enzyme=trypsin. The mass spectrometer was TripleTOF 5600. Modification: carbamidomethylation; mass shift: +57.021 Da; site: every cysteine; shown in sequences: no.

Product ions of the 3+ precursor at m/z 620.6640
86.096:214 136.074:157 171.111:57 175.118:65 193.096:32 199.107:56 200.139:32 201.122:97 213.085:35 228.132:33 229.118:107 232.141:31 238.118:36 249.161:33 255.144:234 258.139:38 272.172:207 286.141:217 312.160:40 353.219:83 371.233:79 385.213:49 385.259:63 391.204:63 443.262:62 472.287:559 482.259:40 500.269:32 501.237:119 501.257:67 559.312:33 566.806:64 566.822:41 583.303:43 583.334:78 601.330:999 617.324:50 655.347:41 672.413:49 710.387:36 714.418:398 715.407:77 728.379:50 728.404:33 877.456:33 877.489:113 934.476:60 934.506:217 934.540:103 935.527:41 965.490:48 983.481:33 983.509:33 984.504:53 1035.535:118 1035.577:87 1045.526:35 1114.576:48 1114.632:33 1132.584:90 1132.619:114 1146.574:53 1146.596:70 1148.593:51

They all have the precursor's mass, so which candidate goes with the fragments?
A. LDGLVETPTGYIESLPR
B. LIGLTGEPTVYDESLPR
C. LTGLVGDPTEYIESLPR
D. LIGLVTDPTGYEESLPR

LDGLVETPTGYIESLPR, labeled A.

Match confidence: very high, 99%
Interpreted peaks: 86.096: imm. L/I, 136.074: imm. Y, 171.111: internal GL, 175.118: y1, 199.107: internal TP, 201.122: a2, 228.132: y4-NH3²⁺, 229.118: b2, 255.144: y2-NH3, 272.172: y2, 286.141: b3, 385.259: y3, 472.287: y4, 566.806: y10²⁺, 601.330: y5, 617.324: y11²⁺, 714.418: y6, 728.379: b7, 877.489: y7, 934.506: y8, 965.490: b10-H2O, 983.509: b10, 1035.535: y9, 1114.576: y10-H2O, 1132.584: y10, 1146.574: b11